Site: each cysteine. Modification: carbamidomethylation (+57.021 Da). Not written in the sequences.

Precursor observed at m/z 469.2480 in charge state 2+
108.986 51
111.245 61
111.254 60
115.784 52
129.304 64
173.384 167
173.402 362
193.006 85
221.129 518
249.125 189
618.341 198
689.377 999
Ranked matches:
* TFASWVAR, probability 90%
Mods: none
Error: -0.3 ppm
Share of listed intensity explained: 68%
Cleavages seen: 2 of 7
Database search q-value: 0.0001
From protein: DNA integrity scanning protein DisA (disA, A0A0D8FUP1)
Protein positions: 268-275
Fragment ions: 221.129 is a2+, 249.125 is b2+, 618.341 is y5+, 689.377 is y6+

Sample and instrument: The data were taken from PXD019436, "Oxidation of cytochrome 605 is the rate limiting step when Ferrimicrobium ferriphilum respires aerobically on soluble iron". The biological source of the sample is Ferrimicrobium acidiphilum DSM 19497. Sample conditions: run type: fraction series; strain: DSM 19497; material: cells; fraction: basic reverse phase fraction 12. Protease: trypsin. Fragmentation by HCD; spectra measured on Orbitrap Fusion.